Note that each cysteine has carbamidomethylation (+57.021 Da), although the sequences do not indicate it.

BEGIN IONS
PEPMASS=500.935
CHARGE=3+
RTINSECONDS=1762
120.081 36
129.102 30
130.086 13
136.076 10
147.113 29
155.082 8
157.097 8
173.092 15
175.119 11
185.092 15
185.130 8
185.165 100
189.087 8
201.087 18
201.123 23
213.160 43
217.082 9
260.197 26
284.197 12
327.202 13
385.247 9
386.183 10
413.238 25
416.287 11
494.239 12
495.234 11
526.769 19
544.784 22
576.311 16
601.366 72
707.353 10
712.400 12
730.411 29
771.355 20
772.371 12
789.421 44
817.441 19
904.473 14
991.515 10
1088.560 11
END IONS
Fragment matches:
  129.102 y1-H2O
  130.086 y1-NH3
  147.113 y1
  157.097 int. GV
  173.092 int. AE-CO
  185.092 int. PS
  185.130 int. IA
  185.165 a2
  189.087 int. SE-CO
  201.087 int. AE
  213.160 b2
  217.082 int. SE
  260.197 y2
  284.197 b3
  385.247 a4
  413.238 b4
  416.287 y4
  544.784 y11++
  601.366 y6
  712.400 y7-H2O
  730.411 y7
  817.441 y8
  904.473 y9
  991.515 y10
  1088.560 y11
Sequences that fit:
#1 VIAEPSSSEGQGVLK (0.99)
Explained intensity: 69%; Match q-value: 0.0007; Order not fixed by the main ion series: V1-I2, G10-Q11, G12-V13

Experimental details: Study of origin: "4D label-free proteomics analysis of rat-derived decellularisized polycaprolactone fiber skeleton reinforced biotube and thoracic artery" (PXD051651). The sample was sourced from Rattus norvegicus. Conditions of this sample: material: decellularized polycaprolactone fiber reinforced biotube. The protein sample was treated with trypsin for digestion. The peptide ions were fragmented by HCD; the mass spectrometer was Orbitrap Fusion.